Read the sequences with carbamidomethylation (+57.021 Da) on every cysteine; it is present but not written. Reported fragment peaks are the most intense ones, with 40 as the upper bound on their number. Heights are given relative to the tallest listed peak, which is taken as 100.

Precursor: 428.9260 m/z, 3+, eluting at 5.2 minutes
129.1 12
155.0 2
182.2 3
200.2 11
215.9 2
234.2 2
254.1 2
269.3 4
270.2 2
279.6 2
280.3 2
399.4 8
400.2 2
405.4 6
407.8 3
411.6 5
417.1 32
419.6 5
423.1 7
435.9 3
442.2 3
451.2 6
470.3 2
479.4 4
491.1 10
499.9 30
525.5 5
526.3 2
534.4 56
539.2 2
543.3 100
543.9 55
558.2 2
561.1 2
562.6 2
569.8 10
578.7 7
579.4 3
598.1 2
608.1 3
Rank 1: AKSPSQKKPVSK, 0.90
Elemental formula: C56H101N17O17
Calculated monoisotopic mass: 1283.7561 Da
Matched intensity: 57%
Protein: Core histone macro-H2A.1 (MACROH2A1, O75367)
Residues: 136-147
Organism: Homo sapiens
Residues whose order the peaks leave open: A1-K2, P4-S5, Q6-K7, K8-V10
Marked peaks: 543.3: y10++; 534.4: y10-H2O++; 499.9: y9++; 129.1: y1-H2O+; 200.2: b2+; 491.1: y9-H2O++ or y9-NH3++; 569.8: b11++; 407.8: y7++; 182.2: b2-H2O+; 558.2: y5+; 234.2: y2+

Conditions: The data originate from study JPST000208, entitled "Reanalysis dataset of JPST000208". The sample under study is from Homo sapiens. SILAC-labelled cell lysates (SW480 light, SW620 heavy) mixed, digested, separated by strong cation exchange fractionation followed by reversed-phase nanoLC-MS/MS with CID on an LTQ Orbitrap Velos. Sample details: material: cultured cells; health: colorectal cancer; mixed cell lines: SW480 (non-metastatic) and SW620 (metastatic). The peptides come from proteins digested with trypsin. The mass spectrometer used for acquisition was LTQ Orbitrap Velos. Fragment m/z values are accurate only to about 0.5.